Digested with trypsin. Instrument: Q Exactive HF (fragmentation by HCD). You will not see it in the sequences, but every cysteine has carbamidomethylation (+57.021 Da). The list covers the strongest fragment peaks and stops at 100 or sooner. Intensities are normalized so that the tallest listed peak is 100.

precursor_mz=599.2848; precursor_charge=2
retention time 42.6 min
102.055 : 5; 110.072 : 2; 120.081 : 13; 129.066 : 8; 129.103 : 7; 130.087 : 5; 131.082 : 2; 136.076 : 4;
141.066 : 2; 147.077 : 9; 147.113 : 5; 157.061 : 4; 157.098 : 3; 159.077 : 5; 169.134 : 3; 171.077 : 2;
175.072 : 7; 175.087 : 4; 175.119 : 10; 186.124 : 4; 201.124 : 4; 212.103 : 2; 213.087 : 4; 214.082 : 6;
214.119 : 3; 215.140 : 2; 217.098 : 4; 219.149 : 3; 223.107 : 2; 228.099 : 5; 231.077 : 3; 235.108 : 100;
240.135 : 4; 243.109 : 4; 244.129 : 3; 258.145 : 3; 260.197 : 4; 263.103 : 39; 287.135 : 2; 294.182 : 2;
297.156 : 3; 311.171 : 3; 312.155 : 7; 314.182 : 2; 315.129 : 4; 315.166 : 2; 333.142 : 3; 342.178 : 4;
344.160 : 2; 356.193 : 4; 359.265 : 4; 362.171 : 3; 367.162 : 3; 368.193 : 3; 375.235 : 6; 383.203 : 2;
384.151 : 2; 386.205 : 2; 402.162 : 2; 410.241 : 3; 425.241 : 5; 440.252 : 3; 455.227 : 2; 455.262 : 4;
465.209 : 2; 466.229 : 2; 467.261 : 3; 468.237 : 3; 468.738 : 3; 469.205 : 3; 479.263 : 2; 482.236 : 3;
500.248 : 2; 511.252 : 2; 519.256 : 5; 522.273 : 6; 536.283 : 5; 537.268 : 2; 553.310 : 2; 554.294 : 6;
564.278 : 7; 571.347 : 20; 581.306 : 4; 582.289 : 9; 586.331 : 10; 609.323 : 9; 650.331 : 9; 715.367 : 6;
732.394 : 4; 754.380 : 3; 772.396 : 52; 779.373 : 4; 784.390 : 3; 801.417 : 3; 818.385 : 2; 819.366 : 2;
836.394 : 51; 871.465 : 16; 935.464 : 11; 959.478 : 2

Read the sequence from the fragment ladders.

Precursor: m/z 599.2848; charge: 2+; neutral mass: 1196.555 Da.

y-ion series, C-terminus onward, starting at 19.018 (water plus a proton):
y1 175.119: +156.101 = R
y3 375.235: +200.116 = a gap, perhaps L/I + S, or T + V
y4 522.273: +147.038 = M(+15.99)
y5 650.331: +128.058 = Q
y6 779.373: +129.042 = E
y7 836.394: +57.021 = G
y8 935.464: +99.070 = V
What is left from the last y ion to MH+: 262.10 = a gap, perhaps D + F, or M + M

With a proton (1.007) as the starting point, the b ladder from the N-terminus reads:
b2 263.103: +262.096 = a gap, perhaps D + F, or M + M
b3 362.171: +99.068 = V

Result: [gap 262.096]VGEQM(ox)[gap 200.116]R, incomplete where a mass is shown.

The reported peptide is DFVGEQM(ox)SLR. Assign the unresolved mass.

262.096 = DF (calculated 262.095)
200.116 = SL (calculated 200.116)
Its calculated mass is 1196.550 Da, and the precursor gives 1196.555.

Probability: 0.99
Matched peaks: 102.06 E immonium; 120.08 F immonium; 175.12 y(1); 235.11 a(2); 263.10 b(2); 315.13 internal-GEQ; 344.16 b(3)-H2O; 362.17 b(3); 375.24 y(3); 468.24 y(8)^2; 468.74 y(8)^2 M+1; 522.27 y(4); 586.33 y(5)-CH4SO; 650.33 y(5); 772.40 y(7)-CH4SO; 779.37 y(6); 818.39 y(7)-H2O; 819.37 y(7)-NH3; 836.39 y(7); 871.47 y(8)-CH4SO; 935.46 y(8)